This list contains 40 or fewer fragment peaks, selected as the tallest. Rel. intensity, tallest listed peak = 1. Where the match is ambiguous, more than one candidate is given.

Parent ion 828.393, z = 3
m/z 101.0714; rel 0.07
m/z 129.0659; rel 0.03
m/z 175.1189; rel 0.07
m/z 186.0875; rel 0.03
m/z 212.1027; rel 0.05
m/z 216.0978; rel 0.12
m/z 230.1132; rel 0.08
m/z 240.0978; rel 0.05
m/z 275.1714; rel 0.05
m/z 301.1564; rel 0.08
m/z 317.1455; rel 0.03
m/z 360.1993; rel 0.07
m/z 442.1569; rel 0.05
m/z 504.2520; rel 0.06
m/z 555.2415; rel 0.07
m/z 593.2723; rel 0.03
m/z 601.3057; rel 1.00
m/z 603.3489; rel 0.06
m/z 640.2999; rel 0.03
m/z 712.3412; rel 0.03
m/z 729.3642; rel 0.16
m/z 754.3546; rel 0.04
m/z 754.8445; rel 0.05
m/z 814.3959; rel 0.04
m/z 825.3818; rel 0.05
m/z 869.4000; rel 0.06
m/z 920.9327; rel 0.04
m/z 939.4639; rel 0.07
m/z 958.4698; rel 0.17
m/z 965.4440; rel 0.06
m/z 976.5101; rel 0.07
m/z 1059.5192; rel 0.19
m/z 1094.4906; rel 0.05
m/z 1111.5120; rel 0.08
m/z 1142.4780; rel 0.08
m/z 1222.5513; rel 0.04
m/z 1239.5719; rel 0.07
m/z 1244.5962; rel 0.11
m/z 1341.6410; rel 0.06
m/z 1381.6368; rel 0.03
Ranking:
- SQTVSHGGAR[Deamidated]EQGQTQTQPGSGQR [0.95]
Modifications: citrullination on R10; Calculated mass: 2482.1545 Da; From protein: Cornulin (CRNN, Q9UBG3); Protein positions: 363-386; Taxon: Homo sapiens; Observed mass: 2482.157 Da; Order not fixed by the main ion series: S1-Q2, V4-H6, R10-E11, G13-Q14, Q16-T17, G20-S21, G22-Q23
Annotated peaks: y_6+ = 601.3057, y_10+ = 1059.5192, y_9+ = 958.4698, y_7+ = 729.3642, b_2+ = 216.0978, y_12+ = 1244.5962, y_6++ = 301.1564, int. QT = 230.1132, b_11+ = 1111.5120, y_3+ = 360.1993, b_12+ = 1239.5719, imm(Q) = 101.0714, y_1+ = 175.1189, y_5+ = 504.2520, b_10-NH3+ = 965.4440, b_17-NH3++ = 869.4000, b_15-NH3++ = 754.8445, b_11-NH3+ = 1094.4906, int. QT-H2O = 212.1027, b_9+ = 825.3818, b_12-NH3+ = 1222.5513, b_8+ = 754.3546, b_6+ = 640.2999, y_7-NH3+ = 712.3412, int. QG = 186.0875, b_3+ = 317.1455, int. GA = 129.0659

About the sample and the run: The sample under study is from Homo sapiens. Sample details: material: saliva; clinical group: healthy; fraction: 8. Digest: trypsin. Dissociation method: HCD.